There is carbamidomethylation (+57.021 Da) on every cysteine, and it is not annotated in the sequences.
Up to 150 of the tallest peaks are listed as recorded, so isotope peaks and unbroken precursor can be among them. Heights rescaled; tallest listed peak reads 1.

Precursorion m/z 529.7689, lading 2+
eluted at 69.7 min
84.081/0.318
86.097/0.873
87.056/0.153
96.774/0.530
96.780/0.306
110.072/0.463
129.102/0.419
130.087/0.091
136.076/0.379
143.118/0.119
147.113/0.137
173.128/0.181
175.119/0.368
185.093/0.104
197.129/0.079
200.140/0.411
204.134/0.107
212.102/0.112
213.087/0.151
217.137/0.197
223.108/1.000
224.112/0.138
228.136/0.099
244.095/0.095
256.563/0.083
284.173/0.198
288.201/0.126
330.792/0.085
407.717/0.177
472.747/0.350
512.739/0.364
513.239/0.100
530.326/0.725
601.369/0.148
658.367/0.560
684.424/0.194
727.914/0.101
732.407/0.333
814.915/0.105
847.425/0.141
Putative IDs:
* NPDMAELIR (99%)
PTMs: none
Molecular formula: C44H75N13O15S
Mass error: +0.6 ppm
Cleavages seen: 6 of 8
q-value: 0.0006
From protein: Argininosuccinate lyase (argH, O34858)
Precursor neutral mass: 1057.523 Da
Assigned peaks:
* 86.10 = Imm-L/I
* 87.06 = a1
* 175.12 = y1
* 212.10 = b2
* 288.20 = y2
* 472.75 = y8^2
* 601.37 = y5
* 732.41 = y6
* 847.43 = y7

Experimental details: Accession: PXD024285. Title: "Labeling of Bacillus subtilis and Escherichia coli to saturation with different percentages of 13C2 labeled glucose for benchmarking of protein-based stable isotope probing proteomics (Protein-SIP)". The study's record names Escherichia coli and Bacillus subtilis subsp. subtilis 6051-HGW. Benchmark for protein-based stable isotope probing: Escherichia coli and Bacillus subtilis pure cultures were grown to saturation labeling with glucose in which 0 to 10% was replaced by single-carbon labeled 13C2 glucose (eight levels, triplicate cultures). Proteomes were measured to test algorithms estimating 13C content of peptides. The protease here was trypsin. The instrument in this experiment was Q Exactive Plus; ions were fragmented by HCD.